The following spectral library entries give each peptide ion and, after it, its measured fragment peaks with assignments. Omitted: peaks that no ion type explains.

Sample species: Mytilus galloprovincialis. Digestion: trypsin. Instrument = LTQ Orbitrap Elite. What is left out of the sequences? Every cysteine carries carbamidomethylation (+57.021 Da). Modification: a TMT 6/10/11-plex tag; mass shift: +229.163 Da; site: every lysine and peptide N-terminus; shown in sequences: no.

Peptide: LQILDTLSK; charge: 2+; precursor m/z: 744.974
(101.071,3) immonium Q
(214.155,4) internal-QI-28
(217.082,3) internal-DT
(230.170,100) cleaved tag
(242.149,4) internal-QI
(315.259,31) a1
(343.254,37) b1
(376.276,19) y1
(443.318,10) a2
(463.308,27) y2
(471.313,75) b2
(556.402,17) a3
(576.392,19) y3
(584.398,36) b3
(669.485,3) a4
(677.440,40) y4
(697.481,14) b4
(792.467,27) y5
(795.479,3) b5-17
(812.507,57) b5
(885.555,4) a6
(895.538,4) b6-18
(905.551,32) y6
(913.555,22) b6
(998.640,4) a7
(1018.636,21) y7
(1026.635,8) b7
(1129.676,7) y8-17
(1146.694,20) y8
(1488.936,20) prec
Reliability: secure, 99%